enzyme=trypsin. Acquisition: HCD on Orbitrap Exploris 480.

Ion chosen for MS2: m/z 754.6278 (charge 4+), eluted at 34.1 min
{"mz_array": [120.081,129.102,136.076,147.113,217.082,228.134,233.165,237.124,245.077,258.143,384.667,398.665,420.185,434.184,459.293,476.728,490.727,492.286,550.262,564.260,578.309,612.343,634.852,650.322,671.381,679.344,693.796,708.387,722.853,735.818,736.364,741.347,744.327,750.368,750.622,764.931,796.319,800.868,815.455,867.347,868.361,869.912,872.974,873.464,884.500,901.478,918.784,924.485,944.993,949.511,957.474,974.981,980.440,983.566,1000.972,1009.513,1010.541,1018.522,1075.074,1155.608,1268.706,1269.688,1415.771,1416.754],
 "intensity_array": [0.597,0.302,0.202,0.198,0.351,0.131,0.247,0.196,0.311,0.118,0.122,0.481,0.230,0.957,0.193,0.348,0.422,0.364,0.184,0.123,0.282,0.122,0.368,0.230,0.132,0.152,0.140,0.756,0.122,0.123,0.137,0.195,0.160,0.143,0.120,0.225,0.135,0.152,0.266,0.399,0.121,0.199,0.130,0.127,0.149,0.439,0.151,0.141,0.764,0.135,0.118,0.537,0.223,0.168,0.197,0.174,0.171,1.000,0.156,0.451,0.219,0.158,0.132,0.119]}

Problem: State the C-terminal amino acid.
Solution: Residue: lysine (K).

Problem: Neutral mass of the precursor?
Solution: Taking the proton mass 1.00728 off the m/z and then multiplying by 4 gives 3014.482 Da.

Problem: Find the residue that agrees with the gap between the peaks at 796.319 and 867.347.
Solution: Spacing 71.028 -> alanine (A), residue mass 71.037.

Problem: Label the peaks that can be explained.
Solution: y1 (147.113), y4 (459.293), y6 (671.381), y8 (884.500), y9 (983.566), y9 2+ (492.286), y11 (1155.608), y11 2+ (578.309), y12 (1268.706), y12 2+ (634.852), y13 (1415.771), y13 2+ (708.387), y14 2+ (764.931), y15 2+ (815.455), y16 2+ (872.974), y17 2+ (901.478), y18 2+ (944.993), y19 2+ (1018.522), y19 3+ (679.344), y20 2+ (1075.074), y26 3+ (924.485), b2 (245.077), b7 (796.319), b7 2+ (398.665), b8 (867.347), b8 2+ (434.184), b9 (980.440), b9 2+ (490.727), b10 2+ (564.260), b13 2+ (693.796), b14 2+ (744.327), b15 2+ (800.868), y1-H2O (129.102), y2-NH3 (258.143), y19-H2O 2+ (1009.513), b14-NH3 2+ (735.818), a2 (217.082), precursor-NH3 4+ (750.368), imm(F) (120.081), precursor-NH3 4+ isotope (750.622)

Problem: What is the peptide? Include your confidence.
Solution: DENGKDHAIFSGDTLFLGDVGRPDLAQK (prob. 0.99)